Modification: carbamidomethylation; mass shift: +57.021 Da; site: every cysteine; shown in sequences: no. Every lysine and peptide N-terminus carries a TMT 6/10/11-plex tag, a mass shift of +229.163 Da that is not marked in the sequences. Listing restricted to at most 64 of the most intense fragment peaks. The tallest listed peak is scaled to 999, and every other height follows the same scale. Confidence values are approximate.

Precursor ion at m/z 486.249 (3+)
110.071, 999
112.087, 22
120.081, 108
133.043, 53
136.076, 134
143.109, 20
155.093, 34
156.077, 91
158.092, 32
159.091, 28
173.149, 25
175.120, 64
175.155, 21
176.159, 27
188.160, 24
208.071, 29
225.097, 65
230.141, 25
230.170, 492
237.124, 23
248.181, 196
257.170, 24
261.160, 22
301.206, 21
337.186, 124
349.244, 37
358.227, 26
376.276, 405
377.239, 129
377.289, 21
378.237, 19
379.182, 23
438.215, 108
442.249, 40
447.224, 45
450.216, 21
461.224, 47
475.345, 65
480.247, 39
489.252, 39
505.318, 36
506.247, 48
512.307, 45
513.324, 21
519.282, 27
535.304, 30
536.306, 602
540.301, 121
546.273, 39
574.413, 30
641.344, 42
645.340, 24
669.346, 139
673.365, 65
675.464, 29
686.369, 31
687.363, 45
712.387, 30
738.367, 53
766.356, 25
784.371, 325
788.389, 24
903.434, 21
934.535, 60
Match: FYEN[Deamidated]HCK (secure)
Modifications: deamidation on N4 | Cleavages seen: 6 of 6 | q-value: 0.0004 | Species: Homo sapiens | Order taken from the database: none
Peak assignments: y(1) +K 376.276, y(2) +C 536.306, y(3) +H 673.365, y(3)^2 337.186, y(4) +N[Deamidated] 788.389, b(1) +F 377.239, b(2) +Y 540.301, b(3) +E 669.346, b(4) +N[Deamidated] 784.371, y(2)-17 519.282, y(5)-18^2 450.216, b(4)-18 766.356, a(1) 349.244, a(2) 512.307, a(3) 641.344, precursor-18^3 480.247, immonium H 110.071, immonium F 120.081, immonium C(cam) 133.043, immonium Y 136.076, whole tag 230.170

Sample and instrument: Organism: Homo sapiens. Experimental condition: material: vitreous humor. Enzyme: trypsin. These are HCD spectra acquired on Orbitrap Exploris 480.